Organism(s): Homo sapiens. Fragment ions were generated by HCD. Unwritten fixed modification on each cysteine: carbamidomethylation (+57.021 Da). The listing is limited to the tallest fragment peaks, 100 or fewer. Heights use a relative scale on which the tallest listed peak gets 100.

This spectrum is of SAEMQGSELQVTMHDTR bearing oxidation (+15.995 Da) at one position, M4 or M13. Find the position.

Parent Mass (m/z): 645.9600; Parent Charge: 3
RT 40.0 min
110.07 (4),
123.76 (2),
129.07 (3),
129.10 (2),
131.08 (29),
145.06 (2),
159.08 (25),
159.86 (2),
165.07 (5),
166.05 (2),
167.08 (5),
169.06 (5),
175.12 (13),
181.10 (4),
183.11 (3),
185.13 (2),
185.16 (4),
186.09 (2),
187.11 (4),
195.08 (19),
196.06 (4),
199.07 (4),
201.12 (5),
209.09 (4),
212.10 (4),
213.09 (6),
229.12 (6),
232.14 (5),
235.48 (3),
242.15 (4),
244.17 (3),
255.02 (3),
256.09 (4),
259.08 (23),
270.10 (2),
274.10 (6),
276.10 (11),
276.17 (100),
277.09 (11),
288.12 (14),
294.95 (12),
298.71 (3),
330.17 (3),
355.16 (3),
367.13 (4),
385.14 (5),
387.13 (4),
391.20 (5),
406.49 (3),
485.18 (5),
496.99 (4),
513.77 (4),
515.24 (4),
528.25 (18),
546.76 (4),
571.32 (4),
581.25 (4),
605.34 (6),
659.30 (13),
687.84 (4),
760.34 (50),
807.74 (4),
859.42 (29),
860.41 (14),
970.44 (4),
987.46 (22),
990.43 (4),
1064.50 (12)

M4, not M13, is consistent with y6+ at 760.34, y7+ at 859.42 and y8+ at 987.46. The site turns out to be M4: SAEM(ox)QGSELQVTMHDTR.

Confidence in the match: highly likely
Ion assignments: 110.07 = immonium H, 131.08 = a2+, 145.06 = int(GS), 159.08 = b2+, 175.12 = y1+, 183.11 = int(VT-H2O), 186.09 = int(QG), 201.12 = int(VT), 242.15 = int(LQ), 256.09 = int(GSE-H2O), 259.08 = int(EM(ox)-H2O), 274.10 = int(GSE), 276.10 = int(M(ox)Q), 276.17 = y2+, 277.09 = int(EM(ox)), 288.12 = b3+, 330.17 = int(SEL), 391.20 = y3+, 485.18 = int(TMHD), 528.25 = y4+, 659.30 = y5+, 760.34 = y6+, 859.42 = y7+, 970.44 = y8-NH3+, 987.46 = y8+